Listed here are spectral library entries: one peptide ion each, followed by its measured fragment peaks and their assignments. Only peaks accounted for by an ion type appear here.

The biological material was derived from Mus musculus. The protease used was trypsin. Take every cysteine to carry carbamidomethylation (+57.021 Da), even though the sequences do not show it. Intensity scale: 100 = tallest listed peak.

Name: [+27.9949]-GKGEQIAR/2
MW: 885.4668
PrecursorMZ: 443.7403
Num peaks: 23
101.071 24 imm(Q)
102.055 7 imm(E)
112.086 6 imm(R-NH3)
158.091 7 y1-NH3
175.119 46 y1
186.124 15 a2
196.108 33 b2-H2O
214.119 9 b2
246.156 19 y2
253.128 11 b3-H2O
271.139 11 b3
328.671 21 y6-NH3++
359.240 14 y3
400.180 8 b4
401.228 7 y7++
434.736 17 prec-H2O++
435.230 13 prec-NH3++
487.299 29 y4
511.216 7 b5-NH3
528.246 7 b5
616.339 18 y5
656.338 26 y6-NH3
673.362 100 y6
ID confidence: 0.90